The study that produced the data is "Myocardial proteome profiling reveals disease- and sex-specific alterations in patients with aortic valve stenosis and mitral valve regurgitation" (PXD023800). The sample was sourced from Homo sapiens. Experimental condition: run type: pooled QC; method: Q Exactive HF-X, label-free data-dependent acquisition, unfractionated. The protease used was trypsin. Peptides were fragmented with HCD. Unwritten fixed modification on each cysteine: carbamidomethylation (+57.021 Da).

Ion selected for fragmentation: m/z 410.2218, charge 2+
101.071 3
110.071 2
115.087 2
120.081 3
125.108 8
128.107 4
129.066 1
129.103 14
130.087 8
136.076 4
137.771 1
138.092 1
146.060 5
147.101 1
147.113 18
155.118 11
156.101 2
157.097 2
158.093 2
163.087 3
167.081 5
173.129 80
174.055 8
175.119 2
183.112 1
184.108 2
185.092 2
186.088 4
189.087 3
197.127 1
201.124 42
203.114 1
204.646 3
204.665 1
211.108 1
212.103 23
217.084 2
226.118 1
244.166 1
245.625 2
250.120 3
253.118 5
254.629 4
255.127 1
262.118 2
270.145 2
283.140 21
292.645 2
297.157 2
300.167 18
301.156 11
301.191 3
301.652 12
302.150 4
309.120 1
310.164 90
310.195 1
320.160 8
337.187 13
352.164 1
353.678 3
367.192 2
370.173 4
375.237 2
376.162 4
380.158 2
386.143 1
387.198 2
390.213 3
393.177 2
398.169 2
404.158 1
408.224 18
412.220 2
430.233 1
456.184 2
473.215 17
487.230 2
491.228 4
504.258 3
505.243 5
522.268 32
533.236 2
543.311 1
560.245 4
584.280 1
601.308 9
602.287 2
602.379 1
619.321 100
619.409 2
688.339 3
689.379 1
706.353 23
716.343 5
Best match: LSPNAW(+3.99)K (highly likely, 90%)
Molecular formula: C37H58N10O11
Error: +0.5 ppm
Intensity explained: 75%
Observed mass: 818.429 Da
Order taken from the database: none
Peak identities:
y1 147.11
y2 337.19
y3 408.22
y4 522.27
y5 619.32
y5++ 310.16
y6 706.35
y6++ 353.68
b2 201.12
b4 412.22
y1-H2O 129.10
y1-NH3 130.09
y2-NH3 320.16
y3-H2O 390.21
y4-H2O 504.26
y4-NH3 505.24
y5-NH3++ 301.65
y6-H2O 688.34
b2-H2O 183.11
a2 173.13
internal SP-CO 157.10
internal NA-CO 158.09
internal SP-H2O 167.08
internal PN-CO 184.11
internal SP 185.09
internal NA 186.09
internal PN 212.10
internal AW(+3.99) 262.12
internal PNA 283.14
internal SPNA 370.17
internal NAW(+3.99) 376.16
internal PNAW(+3.99) 473.22